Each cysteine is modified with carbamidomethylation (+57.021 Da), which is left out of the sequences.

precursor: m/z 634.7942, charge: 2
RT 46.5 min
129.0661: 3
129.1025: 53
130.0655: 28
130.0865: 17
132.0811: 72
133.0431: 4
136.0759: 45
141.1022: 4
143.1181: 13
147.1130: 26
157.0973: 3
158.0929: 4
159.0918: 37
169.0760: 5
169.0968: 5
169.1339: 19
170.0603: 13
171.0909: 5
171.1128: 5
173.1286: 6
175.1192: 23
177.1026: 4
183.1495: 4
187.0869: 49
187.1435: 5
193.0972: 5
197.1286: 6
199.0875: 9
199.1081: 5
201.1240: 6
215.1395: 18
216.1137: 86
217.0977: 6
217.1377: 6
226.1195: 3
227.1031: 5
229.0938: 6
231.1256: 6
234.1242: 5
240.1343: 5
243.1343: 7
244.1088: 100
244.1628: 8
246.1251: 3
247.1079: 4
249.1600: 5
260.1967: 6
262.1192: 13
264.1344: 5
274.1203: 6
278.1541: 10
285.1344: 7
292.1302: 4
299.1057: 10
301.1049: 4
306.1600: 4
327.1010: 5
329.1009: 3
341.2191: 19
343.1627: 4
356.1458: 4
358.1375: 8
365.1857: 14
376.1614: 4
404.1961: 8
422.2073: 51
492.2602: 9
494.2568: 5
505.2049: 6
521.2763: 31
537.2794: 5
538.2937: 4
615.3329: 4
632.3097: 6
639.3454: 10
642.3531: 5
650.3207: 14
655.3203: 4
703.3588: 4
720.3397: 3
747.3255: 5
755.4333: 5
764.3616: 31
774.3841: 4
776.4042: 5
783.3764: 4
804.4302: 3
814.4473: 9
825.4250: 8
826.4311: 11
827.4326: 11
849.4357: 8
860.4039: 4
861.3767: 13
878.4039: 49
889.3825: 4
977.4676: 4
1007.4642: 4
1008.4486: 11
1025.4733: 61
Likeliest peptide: GWFNNEVGSMK
P(correct): 99%
PTMs: none
Monoisotopic mass: 1267.5656 Da
Intensity explained: 51%
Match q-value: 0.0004
Protein match: Beta-crystallin A3 (CRYBA1, P05813)
Protein's organism: Homo sapiens
Precursor neutral mass: 1267.574 Da
Termini: one end was not made by the enzyme
Residues whose order the peaks leave open: G1-W2
Marked peaks: 129.10 -> y1-H2O, 130.09 -> y1-NH3, 147.11 -> y1, 157.10 -> int VG, 159.09 -> imm W, 216.11 -> a2, 229.09 -> int NN, 234.12 -> int FN-CO, 244.11 -> b2, 262.12 -> int FN, 278.15 -> y2, 343.16 -> int NEV, 358.14 -> int NNE, 365.19 -> y3, 376.16 -> int FNN, 404.20 -> y4-H2O, 422.21 -> y4, 505.20 -> int FNNE, 521.28 -> y5, 632.31 -> y6-H2O, 650.32 -> y6, 764.36 -> y7, 861.38 -> y8-NH3, 878.40 -> y8, 1007.46 -> y9-H2O, 1008.45 -> y9-NH3, 1025.47 -> y9

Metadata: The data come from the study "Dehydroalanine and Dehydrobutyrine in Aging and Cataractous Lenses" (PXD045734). This sample is of Homo sapiens origin. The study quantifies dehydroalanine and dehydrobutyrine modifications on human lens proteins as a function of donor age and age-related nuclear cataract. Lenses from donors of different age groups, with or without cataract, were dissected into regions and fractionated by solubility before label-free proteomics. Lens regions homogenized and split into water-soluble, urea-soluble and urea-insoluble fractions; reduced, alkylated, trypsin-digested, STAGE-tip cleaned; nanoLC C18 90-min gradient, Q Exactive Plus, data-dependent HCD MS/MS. Sample details: material: lens fiber cells; extract: urea-soluble fraction; lens region: inner nucleus. Digest: trypsin. Precursor fragmentation: HCD.